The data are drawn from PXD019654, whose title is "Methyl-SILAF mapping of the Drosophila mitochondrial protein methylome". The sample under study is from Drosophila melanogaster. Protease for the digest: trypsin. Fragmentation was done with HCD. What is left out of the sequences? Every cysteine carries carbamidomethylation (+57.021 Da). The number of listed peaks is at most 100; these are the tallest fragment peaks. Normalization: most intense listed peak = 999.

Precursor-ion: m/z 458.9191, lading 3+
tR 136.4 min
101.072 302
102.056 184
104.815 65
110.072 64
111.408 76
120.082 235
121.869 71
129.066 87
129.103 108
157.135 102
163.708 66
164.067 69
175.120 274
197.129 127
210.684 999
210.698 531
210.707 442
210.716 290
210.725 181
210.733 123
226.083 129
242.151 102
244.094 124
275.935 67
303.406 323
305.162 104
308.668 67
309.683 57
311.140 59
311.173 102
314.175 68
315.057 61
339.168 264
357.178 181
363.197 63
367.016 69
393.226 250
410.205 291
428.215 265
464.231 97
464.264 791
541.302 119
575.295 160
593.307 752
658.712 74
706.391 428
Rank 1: ENIALQLEAAFR, probability 0.99
Chemical formula: C61H99N17O19 | Theoretical neutral mass: 1373.7303 Da | Mass error: +3.7 ppm | Intensity explained: 53% | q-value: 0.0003 | Protein: ATP synthase subunit b, mitochondrial (ATPsynB, Q94516) | Taxon: Drosophila melanogaster | Measured neutral mass: 1373.735 Da | Order not shown by the fragments: E1-N2, A10-F11
Marked peaks: 101.07: imm. Q, 102.06: a1+, 120.08: imm. F, 175.12: y1+, 226.08: b2-H2O+, 242.15: int. LQ, 244.09: b2+, 305.16: y2-NH3+, 314.18: int. LEA, 339.17: b3-H2O+, 357.18: b3+, 393.23: y3+, 410.21: b4-H2O+, 428.22: b4+, 464.26: y4+, 541.30: b5+, 575.30: y5-H2O+, 593.31: y5+, 706.39: y6+